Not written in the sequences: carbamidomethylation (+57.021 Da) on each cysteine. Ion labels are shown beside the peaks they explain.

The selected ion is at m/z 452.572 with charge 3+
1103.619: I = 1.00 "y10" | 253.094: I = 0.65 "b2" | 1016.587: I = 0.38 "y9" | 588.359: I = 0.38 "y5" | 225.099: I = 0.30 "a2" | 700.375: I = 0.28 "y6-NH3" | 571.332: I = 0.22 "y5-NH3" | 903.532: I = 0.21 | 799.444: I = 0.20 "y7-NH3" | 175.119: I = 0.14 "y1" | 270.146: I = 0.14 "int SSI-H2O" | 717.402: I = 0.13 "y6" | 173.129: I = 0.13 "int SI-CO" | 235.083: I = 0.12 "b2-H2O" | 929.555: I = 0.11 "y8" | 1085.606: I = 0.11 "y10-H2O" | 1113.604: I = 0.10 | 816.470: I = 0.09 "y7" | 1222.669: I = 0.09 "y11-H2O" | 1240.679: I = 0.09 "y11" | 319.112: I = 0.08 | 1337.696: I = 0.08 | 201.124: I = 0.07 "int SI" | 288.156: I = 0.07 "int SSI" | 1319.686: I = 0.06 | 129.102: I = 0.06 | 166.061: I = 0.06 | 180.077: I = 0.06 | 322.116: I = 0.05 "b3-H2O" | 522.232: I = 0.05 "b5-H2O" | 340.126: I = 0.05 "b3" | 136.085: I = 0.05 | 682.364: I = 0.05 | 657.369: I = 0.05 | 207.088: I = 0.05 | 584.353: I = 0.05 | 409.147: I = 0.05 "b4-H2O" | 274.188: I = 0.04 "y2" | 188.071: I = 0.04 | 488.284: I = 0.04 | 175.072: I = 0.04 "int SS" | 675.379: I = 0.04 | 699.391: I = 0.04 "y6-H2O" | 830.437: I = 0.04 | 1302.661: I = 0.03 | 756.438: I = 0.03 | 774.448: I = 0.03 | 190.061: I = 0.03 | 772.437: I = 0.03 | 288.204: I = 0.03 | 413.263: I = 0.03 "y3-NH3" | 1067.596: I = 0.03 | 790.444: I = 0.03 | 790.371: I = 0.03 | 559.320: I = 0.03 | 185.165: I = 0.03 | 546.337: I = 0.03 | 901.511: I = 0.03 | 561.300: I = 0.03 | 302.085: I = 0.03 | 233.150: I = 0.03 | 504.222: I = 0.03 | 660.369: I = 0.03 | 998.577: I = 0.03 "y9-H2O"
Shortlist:
* DHSSIVEGTRVR | almost certain
Mods: none
Chemical formula: C55H94N20O20
Share of listed intensity explained: 76%
Species: Caenorhabditis elegans
Measured neutral mass: 1354.694 Da
Order taken from the database: G8-R10

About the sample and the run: The sample under study is from Caenorhabditis elegans. The sample: strain: syp-4::ha(ie29); gfp::cosa-1(meIs8); genotype: HA-tagged SYP-4, GFP-tagged COSA-1; material: meiotic nuclei from germline; time: young adult (48 hours after L1); medium: peptone-enriched nematode growth medium with E. coli OP50; treatment: bait: anti-HA antibody (SYP-4::HA); extract: anti-HA immunoprecipitation, in-gel digestion. The peptides result from digestion with chymotrypsin.